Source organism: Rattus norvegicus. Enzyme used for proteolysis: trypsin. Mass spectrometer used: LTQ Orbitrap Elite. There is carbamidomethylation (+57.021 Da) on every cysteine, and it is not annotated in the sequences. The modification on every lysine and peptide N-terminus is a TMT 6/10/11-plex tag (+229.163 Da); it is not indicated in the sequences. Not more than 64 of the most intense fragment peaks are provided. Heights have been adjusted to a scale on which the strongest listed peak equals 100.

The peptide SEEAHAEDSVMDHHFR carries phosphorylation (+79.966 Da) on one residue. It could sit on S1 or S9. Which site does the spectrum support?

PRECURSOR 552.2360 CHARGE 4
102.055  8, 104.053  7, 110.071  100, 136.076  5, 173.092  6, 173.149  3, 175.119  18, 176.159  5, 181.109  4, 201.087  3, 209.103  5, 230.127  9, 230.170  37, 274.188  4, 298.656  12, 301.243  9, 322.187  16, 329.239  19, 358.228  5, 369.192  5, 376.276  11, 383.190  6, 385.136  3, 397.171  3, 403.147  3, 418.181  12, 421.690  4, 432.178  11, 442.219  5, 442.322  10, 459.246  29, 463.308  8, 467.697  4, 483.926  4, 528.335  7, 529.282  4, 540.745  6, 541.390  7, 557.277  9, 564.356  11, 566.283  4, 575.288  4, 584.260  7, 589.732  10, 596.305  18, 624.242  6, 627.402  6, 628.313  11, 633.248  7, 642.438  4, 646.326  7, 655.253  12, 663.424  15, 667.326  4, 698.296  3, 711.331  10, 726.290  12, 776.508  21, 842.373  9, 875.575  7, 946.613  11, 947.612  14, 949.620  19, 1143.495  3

The modified site is S1, giving S[Phospho]EEAHAEDSVMDHHFR. b5^2 at 432.178, b3 at 655.253 and b4 at 726.290: consistent with S1, not with S9.

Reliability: 99%
Annotated peaks: y1 +R = 175.119, y2 +F = 322.187, y3 +H = 459.246, y3^2 = 230.127, y4 +H = 596.305, y4^2 = 298.656, y5 +D = 711.331, y6 +M = 842.373, y6^2 = 421.690, y9 +DSV = 1143.495, b1 +S[Phospho] = 397.171, b3 +EE = 655.253, b4 +A = 726.290, b5^2 +H = 432.178, b6^2 +A = 467.697, b8^2 +ED = 589.732, b9^2 +S = 633.248, y3-NH3 = 442.219, b3-H3PO4 = 557.277, b4-H3PO4 = 628.313, b5-H3PO4^2 = 383.190, b8-H3PO4^2 = 540.745, b9-H3PO4^2 = 584.260, b9-H2O^2 = 624.242, a4 = 698.296, int. EA-CO = 173.092, int. AH-CO = 181.109, int. EA = 201.087, int. AH = 209.103, int. AEDS = 403.147, imm E = 102.055, imm M = 104.053, imm H = 110.071, whole tag = 230.170